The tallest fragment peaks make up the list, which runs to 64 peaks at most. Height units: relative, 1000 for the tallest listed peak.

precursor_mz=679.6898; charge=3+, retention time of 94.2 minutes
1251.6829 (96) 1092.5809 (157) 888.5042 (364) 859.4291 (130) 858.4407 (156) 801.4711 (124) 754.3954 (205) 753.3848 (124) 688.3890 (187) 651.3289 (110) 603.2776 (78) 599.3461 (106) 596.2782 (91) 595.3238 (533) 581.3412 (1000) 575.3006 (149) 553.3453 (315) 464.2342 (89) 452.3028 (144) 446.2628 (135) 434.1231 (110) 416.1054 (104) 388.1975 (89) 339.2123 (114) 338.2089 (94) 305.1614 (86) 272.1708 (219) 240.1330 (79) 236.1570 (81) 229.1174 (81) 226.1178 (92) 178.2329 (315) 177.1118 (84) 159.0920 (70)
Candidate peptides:
1) MKQVEELYQSLLELGEK	good
PTMs: none; Chemical formula: C90H149N21O30S; Error: -1.2 ppm; Matched intensity: 20%; Protein: Spectrin alpha chain, non-erythrocytic 1 (Sptan1, P16546); Residues: 1066-1082; Observed mass: 2036.048 Da
Peaks accounted for:
446.2628 y4
575.3006 y5
688.3890 y6
801.4711 y7
888.5042 y8
388.1975 b3
858.4407 b7

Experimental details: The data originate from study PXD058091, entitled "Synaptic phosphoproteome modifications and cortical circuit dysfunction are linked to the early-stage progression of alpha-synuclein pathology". The sample analysed here came from Mus musculus. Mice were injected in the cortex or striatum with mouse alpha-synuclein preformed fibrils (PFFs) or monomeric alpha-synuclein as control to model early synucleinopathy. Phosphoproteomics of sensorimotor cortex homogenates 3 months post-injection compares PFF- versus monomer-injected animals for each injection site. Recorded for this sample: strain: C57; material: sensorimotor cortex homogenate; treatment: alpha-synuclein preformed fibrils; time: 3 months post-injection; extract: phosphopeptide enrichment (PolyMAC). The proteins had been digested by trypsin. For these measurements the instrument was Orbitrap Fusion Lumos and fragmentation was done by HCD.